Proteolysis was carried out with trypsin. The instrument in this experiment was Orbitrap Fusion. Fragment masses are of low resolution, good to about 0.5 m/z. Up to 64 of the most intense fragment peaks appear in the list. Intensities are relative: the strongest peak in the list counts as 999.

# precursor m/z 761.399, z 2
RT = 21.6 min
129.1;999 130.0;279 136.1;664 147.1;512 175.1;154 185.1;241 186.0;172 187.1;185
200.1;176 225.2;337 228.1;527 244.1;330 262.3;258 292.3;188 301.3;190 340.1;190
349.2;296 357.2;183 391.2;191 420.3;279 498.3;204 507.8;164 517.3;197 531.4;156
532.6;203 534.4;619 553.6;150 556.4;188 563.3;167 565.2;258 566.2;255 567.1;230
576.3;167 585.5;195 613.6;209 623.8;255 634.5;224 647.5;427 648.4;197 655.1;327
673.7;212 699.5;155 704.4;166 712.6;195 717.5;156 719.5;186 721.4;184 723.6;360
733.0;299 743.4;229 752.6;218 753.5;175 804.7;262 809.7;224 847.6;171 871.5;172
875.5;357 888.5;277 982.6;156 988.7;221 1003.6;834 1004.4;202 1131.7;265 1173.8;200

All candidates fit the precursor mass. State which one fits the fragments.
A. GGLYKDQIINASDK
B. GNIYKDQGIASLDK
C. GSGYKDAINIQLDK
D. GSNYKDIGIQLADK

Candidate A.

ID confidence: 99%
Ion assignments:
  129.1 y1-H2O
  1003.6 y9
  136.1 Imm-Y
  534.4 y5
  228.1 b3
  147.1 y1
  647.5 y6
  875.5 b8
  733.0 y13 2+
  349.2 y3
  420.3 y4
  888.5 y8
  1131.7 y10
  262.3 y2
  743.4 y7-NH3
  634.5 b6
  988.7 b9
  752.6 p-H2O 2+
  1004.4 y9 isotope
  1173.8 b11
  517.3 y5-NH3
  648.4 y6 isotope
  391.2 b4
  200.1 a3
  871.5 y8-NH3
  704.4 y12 2+